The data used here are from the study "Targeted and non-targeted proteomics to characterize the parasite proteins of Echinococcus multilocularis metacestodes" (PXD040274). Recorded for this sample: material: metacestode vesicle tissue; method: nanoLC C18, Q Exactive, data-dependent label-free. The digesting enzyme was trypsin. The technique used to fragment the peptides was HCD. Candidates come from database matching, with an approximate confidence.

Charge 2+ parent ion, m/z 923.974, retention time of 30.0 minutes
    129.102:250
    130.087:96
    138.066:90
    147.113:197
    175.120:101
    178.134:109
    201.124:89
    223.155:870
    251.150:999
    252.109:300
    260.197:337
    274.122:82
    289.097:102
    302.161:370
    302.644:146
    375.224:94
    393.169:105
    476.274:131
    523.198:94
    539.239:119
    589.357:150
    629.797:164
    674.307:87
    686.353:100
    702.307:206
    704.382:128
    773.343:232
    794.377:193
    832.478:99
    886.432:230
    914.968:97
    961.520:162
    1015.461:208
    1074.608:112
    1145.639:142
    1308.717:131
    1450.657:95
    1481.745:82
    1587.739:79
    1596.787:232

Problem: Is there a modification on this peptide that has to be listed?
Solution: Yes, as follows: carbamidomethylation on C3.

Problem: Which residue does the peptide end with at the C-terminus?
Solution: The residue is lysine (K).

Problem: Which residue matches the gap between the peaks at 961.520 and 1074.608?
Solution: The gap amounts to 113.088; the matching residue is leucine or isoleucine (L/I) at residue mass 113.084.

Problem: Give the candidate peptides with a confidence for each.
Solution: {"HLC(cam)QYAIEKDLTDIK": "99%"}

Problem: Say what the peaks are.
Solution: 251.150 (b2); 223.155 (a2); 260.197 (y2); 129.102 (y1-H2O); 773.343 (b6); 1596.787 (y13); 886.432 (b7); 1015.461 (b8); 702.307 (b5); 147.113 (y1); 794.377 (b13^2+); 629.797 (b10^2+); 961.520 (y8); 589.357 (y5); 1145.639 (y10); 476.274 (y4); 1308.717 (y11); 704.382 (y6); 539.239 (b4); 1074.608 (y9); 393.169 (b3-H2O); 289.097 (internal-C(cam)Q); 832.478 (y7); 914.968 (parent-H2O^2+); 130.087 (y1-NH3); 375.224 (y3); 523.198 (internal-C(cam)QYA); 674.307 (a5); 274.122 (internal-LC(cam)); 1587.739 (b13)

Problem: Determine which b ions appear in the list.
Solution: b2, b4, b5, b6, b7, b8, b10 and b13.

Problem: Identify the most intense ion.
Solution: The peak at m/z 251.150 is the ion b2, which here means the first 2 residues (HL), charge 1+.